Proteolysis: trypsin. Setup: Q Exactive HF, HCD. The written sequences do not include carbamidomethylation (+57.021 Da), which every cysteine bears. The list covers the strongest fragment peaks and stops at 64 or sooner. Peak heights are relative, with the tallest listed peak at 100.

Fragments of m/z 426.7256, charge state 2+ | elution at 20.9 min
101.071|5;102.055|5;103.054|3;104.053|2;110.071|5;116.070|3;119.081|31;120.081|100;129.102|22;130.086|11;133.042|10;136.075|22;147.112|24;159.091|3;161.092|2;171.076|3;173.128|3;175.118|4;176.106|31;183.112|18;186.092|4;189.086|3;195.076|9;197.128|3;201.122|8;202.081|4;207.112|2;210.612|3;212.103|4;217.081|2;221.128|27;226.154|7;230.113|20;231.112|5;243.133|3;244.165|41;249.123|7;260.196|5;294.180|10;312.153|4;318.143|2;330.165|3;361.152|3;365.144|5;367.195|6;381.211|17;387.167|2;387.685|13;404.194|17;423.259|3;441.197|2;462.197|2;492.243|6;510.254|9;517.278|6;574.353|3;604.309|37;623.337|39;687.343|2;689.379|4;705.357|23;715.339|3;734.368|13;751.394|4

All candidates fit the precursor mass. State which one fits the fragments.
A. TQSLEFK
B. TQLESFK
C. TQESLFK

B
Ion matches (b and y): 5 for A, 7 for B and 5 for C.

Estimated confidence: 0.99
Marked peaks: imm Q (101.071) | imm E (102.055) | imm F (120.081) | y(1)-H2O+ (129.102) | y(1)-NH3+ (130.086) | y(1)+ (147.112) | b(2)-H2O+ (212.103) | b(2)+ (230.113) | y(2)+ (294.180) | LES-H2O internal (312.153) | LES internal (330.165) | y(6)-H2O++ (367.195) | y(3)+ (381.211) | y(4)-H2O+ (492.243) | y(4)+ (510.254) | y(5)+ (623.337) | y(6)-NH3+ (734.368) | y(6)+ (751.394)